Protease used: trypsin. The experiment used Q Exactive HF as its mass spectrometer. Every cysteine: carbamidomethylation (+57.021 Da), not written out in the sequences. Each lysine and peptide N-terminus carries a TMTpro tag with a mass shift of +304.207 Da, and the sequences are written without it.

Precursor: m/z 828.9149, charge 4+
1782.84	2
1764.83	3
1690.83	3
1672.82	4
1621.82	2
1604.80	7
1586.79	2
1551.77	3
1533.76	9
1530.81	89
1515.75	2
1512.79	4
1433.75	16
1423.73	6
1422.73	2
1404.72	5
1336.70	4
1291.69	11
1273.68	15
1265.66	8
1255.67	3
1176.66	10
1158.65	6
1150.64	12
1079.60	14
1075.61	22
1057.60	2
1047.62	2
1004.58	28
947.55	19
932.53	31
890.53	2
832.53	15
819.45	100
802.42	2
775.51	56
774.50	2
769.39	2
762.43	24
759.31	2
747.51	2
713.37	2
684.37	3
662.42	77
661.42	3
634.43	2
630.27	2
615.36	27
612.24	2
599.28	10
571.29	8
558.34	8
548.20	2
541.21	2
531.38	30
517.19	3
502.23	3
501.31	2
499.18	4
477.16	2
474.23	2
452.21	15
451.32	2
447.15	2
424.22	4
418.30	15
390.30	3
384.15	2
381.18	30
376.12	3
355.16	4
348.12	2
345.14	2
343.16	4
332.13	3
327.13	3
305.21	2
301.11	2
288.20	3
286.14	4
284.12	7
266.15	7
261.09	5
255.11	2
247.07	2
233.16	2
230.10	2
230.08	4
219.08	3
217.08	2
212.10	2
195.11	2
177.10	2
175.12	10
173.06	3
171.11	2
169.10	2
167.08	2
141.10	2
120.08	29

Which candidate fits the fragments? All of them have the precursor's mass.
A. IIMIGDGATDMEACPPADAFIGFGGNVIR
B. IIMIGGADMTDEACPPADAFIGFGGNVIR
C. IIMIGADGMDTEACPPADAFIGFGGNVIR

Best fit: A
b and y ions matched in the spectrum: 28 for A, 24 for B and 24 for C.

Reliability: 0.99
Peak labels: [(120.08, "F immonium"), (141.10, "int(PA-CO)"), (169.10, "int(PA)"), (171.11, "int(IG)"), (173.06, "int(GD)"), (175.12, "y(1)"), (195.11, "int(PP)"), (217.08, "int(TD)"), (219.08, "int(DM-CO)"), (230.08, "int(GDG)"), (247.07, "int(DM)"), (261.09, "int(ME)"), (266.15, "int(PPA)"), (284.12, "int(PAD)"), (286.14, "int(IGD)"), (288.20, "y(2)"), (301.11, "int(GDGA)"), (305.21, "tag ion"), (332.13, "int(MEA)"), (343.16, "int(IGDG)"), (345.14, "int(DGAT)"), (348.12, "int(TDM)"), (355.16, "int(PADA)"), (376.12, "int(DME)"), (381.18, "int(PPAD)"), (390.30, "a(1)"), (418.30, "b(1)"), (447.15, "int(DMEA)"), (452.21, "int(PPADA)"), (477.16, "int(TDME)"), (501.31, "y(4)"), (502.23, "int(PADAF)"), (531.38, "b(2)"), (558.34, "y(5)"), (599.28, "int(PPADAF)"), (615.36, "y(6)"), (634.43, "a(3)"), (662.42, "b(3)"), (747.51, "a(4)"), (762.43, "y(7)"), (775.51, "b(4)"), (802.42, "y(8)-NH3"), (819.45, "y(8)"), (832.53, "b(5)"), (932.53, "y(9)"), (947.55, "b(6)"), (1004.58, "b(7)"), (1047.62, "a(8)"), (1057.60, "b(8)-H2O"), (1075.61, "b(8)"), (1079.60, "y(10)"), (1150.64, "y(11)"), (1158.65, "b(9)-H2O"), (1176.66, "b(9)"), (1265.66, "y(12)"), (1273.68, "b(10)-H2O"), (1291.69, "b(10)"), (1336.70, "y(13)"), (1404.72, "b(11)-H2O"), (1422.73, "b(11)"), (1433.75, "y(14)"), (1512.79, "y(15)-H2O"), (1530.81, "y(15)"), (1533.76, "b(12)-H2O"), (1551.77, "b(12)"), (1604.80, "b(13)-H2O"), (1672.82, "y(16)-H2O"), (1690.83, "y(16)"), (1764.83, "b(14)-H2O"), (1782.84, "b(14)")]